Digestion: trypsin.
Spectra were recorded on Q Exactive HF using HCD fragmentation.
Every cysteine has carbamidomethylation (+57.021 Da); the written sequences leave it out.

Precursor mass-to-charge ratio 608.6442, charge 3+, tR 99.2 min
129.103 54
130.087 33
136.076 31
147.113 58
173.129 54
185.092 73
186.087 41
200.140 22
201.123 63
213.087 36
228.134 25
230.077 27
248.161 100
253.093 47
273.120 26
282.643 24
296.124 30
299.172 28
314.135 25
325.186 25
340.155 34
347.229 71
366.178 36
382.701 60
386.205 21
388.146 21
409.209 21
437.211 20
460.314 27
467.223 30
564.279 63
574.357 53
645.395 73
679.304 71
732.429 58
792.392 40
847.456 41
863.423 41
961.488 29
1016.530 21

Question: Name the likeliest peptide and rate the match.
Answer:
- DPTIHDIANDSANIVTK	secure

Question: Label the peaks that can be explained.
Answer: 129.103 = y1-H2O; 130.087 = y1-NH3; 147.113 = y1; 173.129 = int(VT-CO); 185.092 = a2; 186.087 = int(AN); 200.140 = int(NI-CO); 201.123 = int(VT); 213.087 = b2; 228.134 = int(NI); 230.077 = int(ND); 248.161 = y2; 253.093 = int(HD); 273.120 = int(SAN); 282.643 = b5^2+; 296.124 = b3-H2O; 299.172 = int(IAN); 314.135 = b3; 340.155 = b6^2+; 347.229 = y3; 366.178 = int(IHD); 386.205 = int(SANI); 388.146 = int(ANDS); 409.209 = b4-H2O; 437.211 = int(HDIA); 460.314 = y4; 467.223 = int(TIHD); 564.279 = b5; 574.357 = y5; 645.395 = y6; 679.304 = b6; 732.429 = y7; 792.392 = b7; 847.456 = y8; 863.423 = b8; 961.488 = y9

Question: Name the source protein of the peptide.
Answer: Chondroitin proteoglycan 4 domain-containing protein (gldi-5, Q17966, Caenorhabditis elegans), residues 19 to 35.

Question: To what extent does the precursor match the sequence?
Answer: The computed m/z is 608.6426; the error is therefore +2.6 ppm.